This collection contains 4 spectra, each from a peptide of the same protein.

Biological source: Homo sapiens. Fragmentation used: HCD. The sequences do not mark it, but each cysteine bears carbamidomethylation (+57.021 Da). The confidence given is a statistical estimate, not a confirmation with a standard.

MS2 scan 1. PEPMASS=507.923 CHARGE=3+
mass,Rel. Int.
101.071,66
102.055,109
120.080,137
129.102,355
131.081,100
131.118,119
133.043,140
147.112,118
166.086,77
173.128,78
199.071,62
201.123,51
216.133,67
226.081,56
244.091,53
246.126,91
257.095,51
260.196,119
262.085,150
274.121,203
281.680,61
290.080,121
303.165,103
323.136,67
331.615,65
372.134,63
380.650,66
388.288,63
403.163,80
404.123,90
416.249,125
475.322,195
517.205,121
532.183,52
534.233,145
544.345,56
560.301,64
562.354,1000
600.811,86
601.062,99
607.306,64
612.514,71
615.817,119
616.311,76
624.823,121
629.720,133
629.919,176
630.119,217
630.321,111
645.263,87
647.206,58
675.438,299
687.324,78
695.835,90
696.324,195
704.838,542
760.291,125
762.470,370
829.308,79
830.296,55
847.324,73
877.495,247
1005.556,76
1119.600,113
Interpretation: ICENQDSISSKLK (99%)
Explained peaks:
| m/z | ion |
|---|---|
| 101.07 | imm Q |
| 102.06 | imm E |
| 129.10 | y1-H2O |
| 133.04 | imm C(cam) |
| 147.11 | y1 |
| 173.13 | int. SI-CO |
| 201.12 | int. SI |
| 216.13 | int. SK |
| 226.08 | int. EN-H2O |
| 244.09 | int. EN |
| 246.13 | a2 |
| 260.20 | y2 |
| 262.09 | int. CE-CO |
| 274.12 | b2 |
| 281.68 | y5++ |
| 290.08 | int. CE |
| 303.17 | int. SSK |
| 388.29 | y3 |
| 403.16 | b3 |
| 404.12 | int. CEN |
| 416.25 | int. ISSK |
| 475.32 | y4 |
| 517.21 | b4 |
| 532.18 | int. CENQ |
| 544.35 | y5-H2O |
| 560.30 | y10++ |
| 562.35 | y5 |
| 615.82 | y11-H2O++ |
| 616.31 | y11-NH3++ |
| 624.82 | y11++ |
| 645.26 | b5 |
| 675.44 | y6 |
| 695.84 | y12-H2O++ |
| 696.32 | y12-NH3++ |
| 704.84 | y12++ |
| 760.29 | b6 |
| 762.47 | y7 |
| 829.31 | b7-H2O |
| 830.30 | b7-NH3 |
| 847.32 | b7 |
| 877.50 | y8 |
| 1005.56 | y9 |
| 1119.60 | y10 |

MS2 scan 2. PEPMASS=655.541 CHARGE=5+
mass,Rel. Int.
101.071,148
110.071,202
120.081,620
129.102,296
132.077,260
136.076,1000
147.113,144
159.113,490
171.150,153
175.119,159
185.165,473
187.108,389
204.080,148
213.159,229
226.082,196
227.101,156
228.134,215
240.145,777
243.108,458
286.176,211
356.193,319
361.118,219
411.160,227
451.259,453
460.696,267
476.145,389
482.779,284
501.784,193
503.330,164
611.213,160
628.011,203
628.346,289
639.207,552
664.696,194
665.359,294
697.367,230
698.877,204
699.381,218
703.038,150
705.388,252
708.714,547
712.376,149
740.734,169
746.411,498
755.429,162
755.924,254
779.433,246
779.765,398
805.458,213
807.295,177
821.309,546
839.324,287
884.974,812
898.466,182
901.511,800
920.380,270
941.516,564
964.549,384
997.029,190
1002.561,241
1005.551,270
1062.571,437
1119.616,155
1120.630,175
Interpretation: CAEDYLSVVLNQLCVLHEKTPVSDRVTK (99%)
Explained peaks:
| m/z | ion |
|---|---|
| 101.07 | imm Q |
| 110.07 | imm H |
| 129.10 | y1-H2O |
| 136.08 | imm Y |
| 147.11 | y1 |
| 159.11 | int. SV-CO |
| 185.17 | int. VL-CO |
| 187.11 | int. SV |
| 204.08 | a2 |
| 213.16 | int. VL |
| 228.13 | int. LN |
| 243.11 | int. NQ |
| 286.18 | int. SVV |
| 356.19 | int. LNQ |
| 361.12 | b3 |
| 451.26 | y8++ |
| 476.15 | b4 |
| 501.78 | y9++ |
| 503.33 | y4 |
| 611.21 | a5 |
| 628.01 | y16+++ |
| 628.35 | y16+++ isotope |
| 639.21 | b5 |
| 698.88 | y12++ |
| 699.38 | y12++ isotope |
| 705.39 | y6 |
| 708.71 | y18+++ |
| 746.41 | y19+++ |
| 755.43 | y13++ |
| 755.92 | y13++ isotope |
| 779.43 | y20+++ |
| 779.77 | y20+++ isotope |
| 821.31 | b7-H2O |
| 839.32 | b7 |
| 884.97 | y15++ |
| 901.51 | y8 |
| 920.38 | b8-H2O |
| 941.52 | y16++ |
| 997.03 | y17-NH3++ |
| 1002.56 | y9 |
| 1005.55 | y17++ |
| 1062.57 | y18++ |

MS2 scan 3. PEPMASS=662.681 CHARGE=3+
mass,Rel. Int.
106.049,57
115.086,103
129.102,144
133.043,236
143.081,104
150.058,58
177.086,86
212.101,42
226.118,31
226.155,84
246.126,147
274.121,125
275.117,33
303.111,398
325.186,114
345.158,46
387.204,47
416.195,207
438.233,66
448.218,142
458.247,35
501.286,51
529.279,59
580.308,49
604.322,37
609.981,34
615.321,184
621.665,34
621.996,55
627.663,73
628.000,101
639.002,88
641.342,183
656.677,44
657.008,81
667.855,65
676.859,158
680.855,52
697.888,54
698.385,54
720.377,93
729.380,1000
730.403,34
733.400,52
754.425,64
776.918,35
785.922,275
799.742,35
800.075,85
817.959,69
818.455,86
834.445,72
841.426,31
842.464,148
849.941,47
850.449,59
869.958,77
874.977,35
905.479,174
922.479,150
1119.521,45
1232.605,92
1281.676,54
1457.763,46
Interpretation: AACLLPKLDELRDEGKAS (99%)
Explained peaks:
| m/z | ion |
|---|---|
| 106.05 | y1 |
| 115.09 | a2 |
| 133.04 | imm C(cam) |
| 143.08 | b2 |
| 177.09 | y2 |
| 226.16 | int. PK |
| 246.13 | y5++ |
| 274.12 | int. CL |
| 275.12 | a3 |
| 303.11 | b3 |
| 345.16 | int. ACL |
| 387.20 | int. CLL |
| 416.20 | b4 |
| 438.23 | y8++ |
| 501.29 | a5 |
| 529.28 | b5 |
| 604.32 | b11-NH3++ |
| 615.32 | y16+++ |
| 639.00 | y17+++ |
| 656.68 | parent-H2O+++ |
| 657.01 | parent-NH3+++ |
| 680.86 | y12++ |
| 720.38 | y13-H2O++ |
| 729.38 | y13++ |
| 754.43 | b7 |
| 776.92 | y14-H2O++ |
| 785.92 | y14++ |
| 841.43 | b15++ |
| 842.46 | y15++ |
| 905.48 | b16++ |
| 922.48 | y16++ |
| 1119.52 | y10 |
| 1232.61 | y11 |
| 1457.76 | y13 |

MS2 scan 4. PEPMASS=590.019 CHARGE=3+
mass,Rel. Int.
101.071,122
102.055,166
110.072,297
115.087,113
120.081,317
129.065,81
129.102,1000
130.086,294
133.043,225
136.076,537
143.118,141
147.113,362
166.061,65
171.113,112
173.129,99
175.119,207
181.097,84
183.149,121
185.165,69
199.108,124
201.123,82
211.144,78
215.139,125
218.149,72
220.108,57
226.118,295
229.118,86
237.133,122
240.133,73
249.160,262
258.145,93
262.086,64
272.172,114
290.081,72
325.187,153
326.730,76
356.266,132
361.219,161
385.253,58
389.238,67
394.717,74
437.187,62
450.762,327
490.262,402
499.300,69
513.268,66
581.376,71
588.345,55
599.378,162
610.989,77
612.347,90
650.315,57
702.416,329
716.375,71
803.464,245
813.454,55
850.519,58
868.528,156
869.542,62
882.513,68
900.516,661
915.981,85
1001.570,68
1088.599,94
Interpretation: KKVPQVSTPTLVEVSR (99%)
Explained peaks:
| m/z | ion |
|---|---|
| 101.07 | imm Q |
| 102.06 | imm E |
| 129.10 | b2++ |
| 175.12 | y1 |
| 325.19 | int. VPQ |
| 356.27 | b3 |
| 361.22 | y3 |
| 450.76 | y8++ |
| 490.26 | y4 |
| 513.27 | int. PQVST |
| 581.38 | b5 |
| 702.42 | y6 |
| 803.46 | y7 |
| 850.52 | b8-H2O |
| 868.53 | b8 |
| 882.51 | y8-H2O |
| 900.52 | y8 |
| 1001.57 | y9 |
| 1088.60 | y10 |

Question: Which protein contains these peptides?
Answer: Albumin (ALB, P02768).

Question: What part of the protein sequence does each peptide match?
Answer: AACLLPKLDELRDEGKAS (199-216), ICENQDSISSKLK (288-300), KKVPQVSTPTLVEVSR (437-452), CAEDYLSVVLNQLCVLHEKTPVSDRVTK (472-499).

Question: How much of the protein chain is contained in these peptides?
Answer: Coverage by residue: 75 of 609 (12%).